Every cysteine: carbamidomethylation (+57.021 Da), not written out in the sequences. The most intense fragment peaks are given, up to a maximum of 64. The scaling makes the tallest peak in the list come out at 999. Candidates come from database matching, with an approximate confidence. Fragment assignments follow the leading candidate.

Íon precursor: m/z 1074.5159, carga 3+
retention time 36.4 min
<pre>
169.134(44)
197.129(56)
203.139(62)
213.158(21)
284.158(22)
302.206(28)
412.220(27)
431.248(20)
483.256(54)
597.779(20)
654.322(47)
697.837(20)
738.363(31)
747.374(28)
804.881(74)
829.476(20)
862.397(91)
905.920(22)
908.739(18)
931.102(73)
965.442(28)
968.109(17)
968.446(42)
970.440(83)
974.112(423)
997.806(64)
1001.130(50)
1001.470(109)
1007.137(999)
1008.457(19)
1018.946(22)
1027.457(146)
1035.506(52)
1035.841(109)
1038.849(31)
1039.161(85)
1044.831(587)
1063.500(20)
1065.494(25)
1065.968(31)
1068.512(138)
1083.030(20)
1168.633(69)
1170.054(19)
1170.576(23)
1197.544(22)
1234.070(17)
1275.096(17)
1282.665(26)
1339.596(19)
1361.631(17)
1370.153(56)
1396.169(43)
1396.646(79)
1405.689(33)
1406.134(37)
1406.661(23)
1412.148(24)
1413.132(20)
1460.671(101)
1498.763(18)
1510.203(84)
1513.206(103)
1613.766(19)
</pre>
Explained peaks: 203.139 y(2); 302.206 y(3); 431.248 y(4); 829.476 y(7); 1168.633 y(10); 1282.665 y(11); 1498.763 y(13); 1613.766 y(14); 1083.030 y(19)^2; 1170.054 y(21)^2; 1234.070 y(22)^2; 1370.153 y(25)^2; 1405.689 y(26)^2; 1513.206 y(28)^2; 197.129 b(2); 284.158 b(3); 412.220 b(4); 483.256 b(5); 970.440 b(10); 597.779 b(12)^2; 654.322 b(13)^2; 697.837 b(14)^2; 747.374 b(15)^2; 804.881 b(16)^2; 862.397 b(17)^2; 905.920 b(18)^2; 1027.457 b(20)^2; 1275.096 b(24)^2; 1339.596 b(25)^2; 1396.169 b(26)^2; 1460.671 b(27)^2; 1510.203 b(28)^2; 1361.631 y(25)-NH3^2; 1396.646 y(26)-H2O^2; 738.363 b(15)-H2O^2; 1018.946 b(20)-NH3^2; 169.134 a(2); 1068.512 precursor-H2O^3
Top hit: PVSQAGSQQSSHLSVDDSENPNQRELEVLA
How sure: secure
PTMs: none
Calculated monoisotopic mass: 3220.5232 Da
Observed mass: 3220.526 Da
Order not shown by the fragments: P1-V2, G6-Q8, P21-Q23, L29-A30

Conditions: Recorded for this sample: run type: standard. Fragmentation = HCD. The sample consists of synthetic peptides.